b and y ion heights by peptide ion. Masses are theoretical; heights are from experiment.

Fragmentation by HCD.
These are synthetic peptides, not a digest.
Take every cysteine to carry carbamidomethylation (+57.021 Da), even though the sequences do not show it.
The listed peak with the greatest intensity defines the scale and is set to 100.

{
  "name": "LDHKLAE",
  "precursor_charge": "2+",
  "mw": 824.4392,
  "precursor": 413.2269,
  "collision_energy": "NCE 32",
  "mz": [148.06, 219.10, 229.12, 299.17, 339.70, 356.68, 366.18, 460.28, 494.27, 597.34, 607.36, 678.39, 712.36],
  "y": [100, 40, 15, 70, 9, 48, 20, 38, 58, 34, 16, 6, 23],
  "annotation": ["y1", "y2", "b2", "y5(2+)", "b6(2+)", "y6(2+)", "b3", "y4", "b4", "y5", "b5", "b6", "y6"]
}

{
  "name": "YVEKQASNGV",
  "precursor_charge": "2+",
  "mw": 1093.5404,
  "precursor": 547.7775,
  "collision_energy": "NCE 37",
  "mz": [118.09, 175.11, 263.14, 289.15, 376.18, 392.18, 403.71, 447.22, 466.25, 520.28, 575.28, 648.34, 703.37, 719.37, 806.40, 832.42, 920.45, 931.48, 977.47],
  "y": [47, 78, 100, 12, 4, 18, 2, 6, 2, 11, 11, 25, 31, 19, 11, 47, 4, 11, 3],
  "annotation": ["y1", "y2", "b2", "y3", "y4", "b3", "b7(2+)", "y5", "y9(2+)", "b4", "y6", "b5", "y7", "b6", "b7", "y8", "b8", "y9", "b9"]
}

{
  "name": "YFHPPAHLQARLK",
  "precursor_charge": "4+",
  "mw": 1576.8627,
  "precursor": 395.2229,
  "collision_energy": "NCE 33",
  "mz": [147.11, 224.60, 260.20, 289.18, 311.14, 345.21, 364.74, 377.56, 416.30, 423.25, 433.27, 448.20, 468.79, 487.34, 517.32, 565.84, 615.39, 713.34, 728.48, 865.54, 936.57, 1033.63],
  "y": [7, 2, 4, 4, 1, 1, 6, 10, 2, 6, 31, 12, 10, 23, 60, 100, 39, 2, 25, 7, 7, 8],
  "annotation": ["y1", "b3(2+)", "y2", "y7(3+)", "b2", "y9(3+)", "y6(2+)", "y10(3+)", "y3", "y11(3+)", "y7(2+)", "b3", "y8(2+)", "y4", "y9(2+)", "y10(2+)", "y5", "b6", "y6", "y7", "y8", "y9"]
}

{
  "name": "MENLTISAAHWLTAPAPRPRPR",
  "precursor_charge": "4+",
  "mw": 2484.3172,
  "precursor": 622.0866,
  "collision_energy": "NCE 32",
  "mz": [175.12, 261.09, 272.17, 375.13, 389.74, 473.79, 488.22, 509.31, 518.96, 525.33, 542.64, 559.83, 566.32, 595.33, 616.37, 633.03, 666.71, 684.34, 704.40, 709.41, 742.42, 777.94, 785.43, 813.46, 848.98, 892.49, 949.04, 999.56, 1056.10],
  "y": [4, 97, 7, 67, 2, 7, 7, 10, 30, 3, 9, 32, 12, 65, 51, 54, 100, 1, 31, 70, 38, 40, 16, 24, 22, 63, 24, 23, 2],
  "annotation": ["y1", "b2", "y2", "b3", "y6(2+)", "y8(2+)", "b4", "y9(2+)", "y13(3+)", "y4", "y14(3+)", "y10(2+)", "y15(3+)", "y16(3+)", "y11(2+)", "y17(3+)", "y18(3+)", "b12(2+)", "y19(3+)", "y12(2+)", "y20(3+)", "y13(2+)", "y21(3+)", "y14(2+)", "y15(2+)", "y16(2+)", "y17(2+)", "y18(2+)", "y19(2+)"]
}

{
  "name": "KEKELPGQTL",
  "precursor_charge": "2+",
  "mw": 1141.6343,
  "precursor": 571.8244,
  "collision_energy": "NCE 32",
  "mz": [132.10, 233.15, 258.14, 386.24, 391.72, 455.75, 506.28, 515.28, 628.37, 725.42, 782.44, 885.50, 910.50, 1011.55, 1014.55],
  "y": [23, 100, 15, 10, 11, 32, 34, 100, 98, 13, 19, 9, 75, 7, 7],
  "annotation": ["y1", "y2", "b2", "b3", "b7(2+)", "b8(2+)", "b9(2+)", "y5", "y6", "b6", "b7", "y8", "b8", "b9", "y9"]
}

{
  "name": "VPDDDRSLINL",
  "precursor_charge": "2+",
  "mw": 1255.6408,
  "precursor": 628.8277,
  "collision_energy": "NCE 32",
  "mz": [132.10, 197.13, 246.14, 359.23, 449.72, 506.26, 563.28, 579.29, 715.45, 785.34, 830.47, 898.43, 945.50, 1011.51, 1060.53, 1125.55, 1157.58],
  "y": [28, 14, 70, 5, 9, 13, 11, 96, 12, 5, 22, 39, 29, 71, 100, 12, 93],
  "annotation": ["y1", "b2", "y2", "y3", "b8(2+)", "b9(2+)", "b10(2+)", "y10(2+)", "y6", "b7", "y7", "b8", "y8", "b9", "y9", "b10", "y10"]
}

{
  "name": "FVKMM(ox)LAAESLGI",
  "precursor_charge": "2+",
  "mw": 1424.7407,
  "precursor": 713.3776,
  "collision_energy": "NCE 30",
  "mz": [132.10, 189.12, 247.14, 302.21, 375.24, 383.70, 389.24, 419.22, 454.74, 518.28, 519.26, 562.78, 589.32, 619.32, 647.83, 653.31, 660.36, 766.40, 773.44, 837.44, 908.47, 1037.52, 1124.55, 1179.61, 1237.63],
  "y": [33, 100, 28, 39, 7, 5, 22, 20, 30, 18, 42, 46, 14, 9, 14, 16, 11, 45, 14, 64, 50, 33, 55, 16, 9],
  "annotation": ["y1", "y2", "b2", "y3", "b3", "b6(2+)", "y4", "b7(2+)", "b8(2+)", "y5", "b9(2+)", "b10(2+)", "y6", "b11(2+)", "b12(2+)", "b5", "y7", "b6", "y8", "b7", "b8", "b9", "b10", "y11", "b11"]
}

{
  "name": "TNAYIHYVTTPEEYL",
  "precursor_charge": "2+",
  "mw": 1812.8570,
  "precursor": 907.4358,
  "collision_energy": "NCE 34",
  "mz": [132.10, 216.10, 287.14, 295.17, 450.20, 481.74, 563.28, 650.30, 700.34, 751.35, 863.40, 962.47, 1063.52, 1164.57, 1390.66, 1519.71],
  "y": [29, 42, 48, 74, 36, 5, 17, 38, 73, 6, 100, 73, 21, 19, 12, 12],
  "annotation": ["y1", "b2", "b3", "y2", "b4", "b8(2+)", "b5", "y5", "b6", "y6", "b7", "b8", "b9", "b10", "b12", "b13"]
}

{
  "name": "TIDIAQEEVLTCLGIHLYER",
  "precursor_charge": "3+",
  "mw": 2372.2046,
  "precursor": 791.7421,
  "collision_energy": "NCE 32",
  "mz": [175.12, 215.14, 304.16, 330.17, 443.25, 444.24, 467.22, 500.78, 514.29, 580.31, 580.80, 631.32, 642.35, 687.86, 717.37, 737.40, 771.39, 801.92, 830.45, 866.44, 887.47, 900.43, 930.47, 965.99, 999.50, 1000.56, 1022.53, 1080.04, 1160.59, 1261.64, 1374.72, 1473.79, 1602.83, 1731.87],
  "y": [13, 50, 8, 100, 9, 4, 19, 3, 5, 20, 5, 14, 4, 15, 42, 12, 3, 8, 9, 17, 47, 2, 12, 28, 2, 21, 4, 22, 31, 48, 40, 13, 6, 4],
  "annotation": ["y1", "b2", "y2", "b3", "b4", "y7(2+)", "y3", "y8(2+)", "b5", "y4", "y9(2+)", "y10(2+)", "b6", "y11(2+)", "y5", "y12(2+)", "b7", "y13(2+)", "y6", "y14(2+)", "y7", "b8", "y15(2+)", "y16(2+)", "b9", "y8", "y17(2+)", "y18(2+)", "y9", "y10", "y11", "y12", "y13", "y14"]
}

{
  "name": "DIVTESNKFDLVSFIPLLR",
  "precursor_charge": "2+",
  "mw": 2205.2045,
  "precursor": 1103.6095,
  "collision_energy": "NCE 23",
  "mz": [175.12, 229.12, 328.19, 429.23, 498.34, 611.42, 645.31, 758.49, 845.52, 940.02, 944.59, 989.55, 1034.52, 1046.10, 1057.68, 1149.54, 1172.70, 1319.77, 1361.69, 1708.88],
  "y": [28, 10, 8, 7, 100, 13, 9, 11, 61, 35, 29, 32, 25, 13, 12, 13, 44, 47, 28, 23],
  "annotation": ["y1", "b2", "b3", "b4", "y4", "y5", "b6", "y6", "y7", "y16(2+)", "y8", "y17(2+)", "b9", "y18(2+)", "y9", "b10", "y10", "y11", "b12", "b15"]
}

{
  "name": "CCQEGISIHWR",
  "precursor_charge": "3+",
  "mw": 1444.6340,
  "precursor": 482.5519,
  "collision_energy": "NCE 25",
  "mz": [175.12, 249.63, 306.17, 321.07, 349.69, 361.20, 406.23, 434.74, 449.13, 498.26, 499.26, 543.23, 563.29, 578.17, 611.34, 635.19, 643.31, 698.37, 835.31, 868.48, 997.52],
  "y": [14, 37, 15, 35, 66, 45, 5, 66, 14, 100, 58, 8, 63, 14, 31, 45, 49, 91, 6, 17, 8],
  "annotation": ["y1", "y3(2+)", "y4(2+)", "b2", "y5(2+)", "y2", "y6(2+)", "y7(2+)", "b3", "y3", "y8(2+)", "b9(2+)", "y9(2+)", "b4", "y4", "b5", "y10(2+)", "y5", "b7", "y7", "y8"]
}

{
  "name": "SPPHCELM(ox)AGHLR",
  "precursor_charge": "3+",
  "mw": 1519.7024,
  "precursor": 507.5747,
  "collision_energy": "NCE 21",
  "mz": [175.12, 185.09, 241.65, 277.16, 282.14, 288.20, 350.68, 407.22, 411.18, 419.20, 425.26, 471.74, 482.28, 484.70, 520.22, 548.73, 551.76, 553.32, 620.29, 668.82, 673.80, 700.36, 708.28, 717.34, 821.36],
  "y": [3, 19, 1, 3, 1, 1, 6, 4, 5, 2, 3, 2, 7, 9, 2, 1, 4, 13, 11, 100, 1, 4, 2, 2, 3],
  "annotation": ["y1", "b2", "y4(2+)", "y5(2+)", "b3", "y2", "y6(2+)", "y7(2+)", "b7(2+)", "b4", "y3", "y8(2+)", "y4", "b8(2+)", "b9(2+)", "b10(2+)", "y9(2+)", "y5", "y10(2+)", "y11(2+)", "b12(2+)", "y6", "b6", "y12(2+)", "b7"]
}